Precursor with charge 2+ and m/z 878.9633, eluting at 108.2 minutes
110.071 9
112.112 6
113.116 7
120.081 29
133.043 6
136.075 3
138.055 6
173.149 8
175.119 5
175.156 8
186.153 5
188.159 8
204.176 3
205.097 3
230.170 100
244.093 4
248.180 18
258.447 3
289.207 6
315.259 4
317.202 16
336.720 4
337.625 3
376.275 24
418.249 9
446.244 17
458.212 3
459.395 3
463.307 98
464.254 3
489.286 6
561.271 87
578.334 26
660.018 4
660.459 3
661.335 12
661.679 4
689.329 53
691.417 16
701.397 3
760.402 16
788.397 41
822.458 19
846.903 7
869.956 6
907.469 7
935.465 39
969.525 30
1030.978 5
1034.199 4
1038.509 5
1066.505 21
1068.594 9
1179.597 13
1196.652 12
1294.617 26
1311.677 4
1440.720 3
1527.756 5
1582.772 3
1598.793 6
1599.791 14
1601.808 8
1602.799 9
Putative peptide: [TMT6plex]-SEDQVFMIDSK[TMT6plex]
Match probability: 0.99
Runners-up: -
Modified residues: a TMT 6/10/11-plex tag on the N-terminus and a TMT 6/10/11-plex tag on K11; Formula: C71[13C]8H127N15[15N]2O25S; Calculated monoisotopic mass: 1755.9119 Da; Mass error: +0.1 ppm; Share of listed intensity explained: 79%; Backbone bonds with an ion: 10 of 10; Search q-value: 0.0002; Stretches of unproven order: none
Marked peaks: 120.081 = imm. F | 230.170 = intact tag | 244.093 = internal-DQ | 289.207 = a(1)+ | 317.202 = b(1)+ | 376.275 = y(1)+ | 418.249 = a(2)+ | 446.244 = b(2)+ | 463.307 = y(2)+ | 561.271 = b(3)+ | 578.334 = y(3)+ | 661.335 = a(4)+ | 689.329 = b(4)+ | 691.417 = y(4)+ | 760.402 = a(5)+ | 788.397 = b(5)+ | 822.458 = y(5)+ | 869.956 = parent-H2O++ | 907.469 = a(6)+ | 935.465 = b(6)+ | 969.525 = y(6)+ | 1038.509 = a(7)+ | 1066.505 = b(7)+ | 1068.594 = y(7)+ | 1179.597 = b(8)+ | 1196.652 = y(8)+ | 1294.617 = b(9)+ | 1311.677 = y(9)+ | 1440.720 = y(10)+

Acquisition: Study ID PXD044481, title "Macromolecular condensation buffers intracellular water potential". The origin of the sample is Mus musculus. Primary mouse lung fibroblasts were adapted for two weeks to different temperatures and medium osmolarities to study proteome and phosphoproteome adaptation to changes in water potential. Ten samples (five conditions in duplicate) were TMT-labelled, pooled and fractionated. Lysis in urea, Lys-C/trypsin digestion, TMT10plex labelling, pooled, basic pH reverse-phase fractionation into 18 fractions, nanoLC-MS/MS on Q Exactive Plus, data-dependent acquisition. The sample: material: primary lung fibroblasts; tmt channels: control, hypoosmotic, hyperosmotic, low temperature, high temperature (duplicates) mixed in one run. Cleaved with trypsin. Acquired with HCD fragmentation.